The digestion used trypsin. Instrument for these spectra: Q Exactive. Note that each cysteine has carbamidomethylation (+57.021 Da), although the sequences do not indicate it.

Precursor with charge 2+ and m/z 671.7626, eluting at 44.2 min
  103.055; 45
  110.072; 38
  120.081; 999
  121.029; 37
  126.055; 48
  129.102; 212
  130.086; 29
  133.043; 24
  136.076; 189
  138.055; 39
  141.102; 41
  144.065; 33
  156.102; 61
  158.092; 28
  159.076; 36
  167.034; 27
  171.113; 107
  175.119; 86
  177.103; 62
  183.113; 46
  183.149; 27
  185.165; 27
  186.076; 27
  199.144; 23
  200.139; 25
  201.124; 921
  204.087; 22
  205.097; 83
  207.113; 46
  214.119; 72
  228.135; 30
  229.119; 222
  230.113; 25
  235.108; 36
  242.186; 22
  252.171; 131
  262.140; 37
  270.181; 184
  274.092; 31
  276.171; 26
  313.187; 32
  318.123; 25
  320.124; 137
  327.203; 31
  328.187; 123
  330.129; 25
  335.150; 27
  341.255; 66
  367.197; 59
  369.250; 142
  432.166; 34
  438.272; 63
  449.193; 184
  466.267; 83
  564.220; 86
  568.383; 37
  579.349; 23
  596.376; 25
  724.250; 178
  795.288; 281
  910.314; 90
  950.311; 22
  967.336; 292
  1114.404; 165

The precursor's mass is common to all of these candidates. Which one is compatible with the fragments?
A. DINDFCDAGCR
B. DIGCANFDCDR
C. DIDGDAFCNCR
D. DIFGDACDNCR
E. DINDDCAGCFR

The answer is D. Matching b and y ions: 4 for A, 3 for B, 5 for C, 10 for D and 3 for E.

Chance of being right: 0.99
Marked peaks:
120.081  imm(F)
201.124  a2+
967.336  y8+
795.288  y6+
229.119  b2+
449.193  y3+
724.250  y5+
1114.404  y9+
320.124  internal FGD
910.314  y7+
175.119  y1+
564.220  y4+
205.097  internal FG
177.103  internal FG-CO
432.166  y3-NH3+
158.092  y1-NH3+
335.150  y2+
318.123  y2-NH3+
133.043  imm(C(cam))
950.311  y8-NH3+